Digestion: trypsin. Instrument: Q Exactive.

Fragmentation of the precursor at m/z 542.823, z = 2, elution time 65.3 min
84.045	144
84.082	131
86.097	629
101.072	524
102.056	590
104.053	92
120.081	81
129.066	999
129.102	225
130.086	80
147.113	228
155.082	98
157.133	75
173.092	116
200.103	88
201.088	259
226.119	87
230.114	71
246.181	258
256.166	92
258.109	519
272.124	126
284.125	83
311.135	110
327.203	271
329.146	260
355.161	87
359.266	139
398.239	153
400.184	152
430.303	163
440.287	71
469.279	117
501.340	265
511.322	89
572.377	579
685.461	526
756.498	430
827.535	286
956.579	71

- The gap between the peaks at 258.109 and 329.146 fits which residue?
  Between the peaks lies a gap of 71.037, matching alanine (A), for which the residue mass is 71.037.

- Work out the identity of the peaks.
    84.045 imm. E-H2O
  84.082 imm. K-NH3
  86.097 imm. L/I
  101.072 a(2)
  102.056 imm. E
  129.066 b(2)
  129.102 y(1)-H2O
  130.086 y(1)-NH3
  147.113 y(1)
  173.092 int. AE-CO
  201.088 int. AE
  230.114 a(3)
  246.181 y(2)
  256.166 int. AAL
  258.109 b(3)
  272.124 int. AEA
  311.135 b(4)-H2O
  327.203 int. AALA
  329.146 b(4)
  359.266 y(3)
  400.184 b(5)
  430.303 y(4)
  501.340 y(5)
  572.377 y(6)
  685.461 y(7)
  756.498 y(8)
  827.535 y(9)
  956.579 y(10)

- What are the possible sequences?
  GAEAALAAAIVK
Match confidence: secure, 99%

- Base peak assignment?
  The peak at m/z 129.066 belongs to b(2), i.e. the first 2 residues (GA), charge 1+.

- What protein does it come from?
  Small ribosomal subunit protein bS1 (Pden_4458, A1BAH8), residues 365 to 376.

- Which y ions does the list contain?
  y1, y2, y3, y4, y5, y6, y7, y8, y9 and y10.